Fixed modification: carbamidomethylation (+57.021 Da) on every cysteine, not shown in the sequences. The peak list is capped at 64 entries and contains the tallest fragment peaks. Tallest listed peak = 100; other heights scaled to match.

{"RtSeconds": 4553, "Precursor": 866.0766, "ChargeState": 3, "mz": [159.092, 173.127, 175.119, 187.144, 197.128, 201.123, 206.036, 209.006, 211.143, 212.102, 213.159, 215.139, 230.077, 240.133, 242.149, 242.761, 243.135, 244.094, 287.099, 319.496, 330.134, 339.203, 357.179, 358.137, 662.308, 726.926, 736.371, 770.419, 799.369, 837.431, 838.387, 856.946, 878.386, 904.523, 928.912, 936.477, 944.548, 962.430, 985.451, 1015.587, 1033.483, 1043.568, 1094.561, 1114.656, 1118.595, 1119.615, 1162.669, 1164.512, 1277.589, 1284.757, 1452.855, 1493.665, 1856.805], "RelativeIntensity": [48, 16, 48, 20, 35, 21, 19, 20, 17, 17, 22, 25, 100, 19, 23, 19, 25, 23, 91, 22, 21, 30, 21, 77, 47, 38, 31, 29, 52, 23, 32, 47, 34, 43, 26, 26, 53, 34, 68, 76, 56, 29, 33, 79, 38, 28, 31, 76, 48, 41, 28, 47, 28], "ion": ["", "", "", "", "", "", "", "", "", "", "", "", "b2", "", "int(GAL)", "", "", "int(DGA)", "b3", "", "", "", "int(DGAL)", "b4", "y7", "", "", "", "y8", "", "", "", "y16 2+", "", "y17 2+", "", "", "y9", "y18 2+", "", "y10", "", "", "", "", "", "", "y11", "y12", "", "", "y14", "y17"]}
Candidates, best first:
#1 NDGALGVITDFTDIMAYHGNSAADK: 0.99
Monoisotopic mass: 2595.1911 Da
Precursor mass error: +6.5 ppm
Bonds covered: 13 of 24
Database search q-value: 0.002
Neutral mass: 2595.208 Da
Order taken from the database: N1-D2, L5-V7, D10-F11, T12-D13, G19-K25

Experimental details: Proteins were cut into peptides with trypsin. Data acquired on Orbitrap Fusion Lumos.